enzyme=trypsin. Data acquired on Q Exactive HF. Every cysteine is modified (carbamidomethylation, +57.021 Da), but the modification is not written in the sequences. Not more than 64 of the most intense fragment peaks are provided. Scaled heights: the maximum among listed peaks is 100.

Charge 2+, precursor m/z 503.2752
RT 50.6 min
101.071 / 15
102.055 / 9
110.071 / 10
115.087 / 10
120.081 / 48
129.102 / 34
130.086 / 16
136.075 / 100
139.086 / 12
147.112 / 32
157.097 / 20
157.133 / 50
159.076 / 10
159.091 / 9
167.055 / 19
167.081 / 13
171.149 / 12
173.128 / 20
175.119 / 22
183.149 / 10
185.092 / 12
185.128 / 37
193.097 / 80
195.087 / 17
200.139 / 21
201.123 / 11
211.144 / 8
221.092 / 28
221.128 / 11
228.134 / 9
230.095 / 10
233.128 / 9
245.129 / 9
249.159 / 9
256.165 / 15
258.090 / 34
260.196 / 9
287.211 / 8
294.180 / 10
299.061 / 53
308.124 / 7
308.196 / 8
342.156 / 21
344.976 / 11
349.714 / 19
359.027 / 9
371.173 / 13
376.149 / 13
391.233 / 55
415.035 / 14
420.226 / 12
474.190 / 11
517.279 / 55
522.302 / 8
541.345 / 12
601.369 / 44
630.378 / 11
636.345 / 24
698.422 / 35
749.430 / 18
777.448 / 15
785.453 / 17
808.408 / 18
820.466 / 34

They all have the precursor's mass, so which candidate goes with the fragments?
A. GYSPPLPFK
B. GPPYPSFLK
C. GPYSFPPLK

Option A, GYSPPLPFK.

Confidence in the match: near certain, 99%
Ions assigned:
imm F 120.081
y1-H2O 129.102
y1-NH3 130.086
imm Y 136.075
y1 147.112
a2 193.097
b2 221.092
y2 294.180
b3 308.124
internal PPL 308.196
y6 2+ 349.714
y3 391.233
y5 601.369
y6 698.422
y7 785.453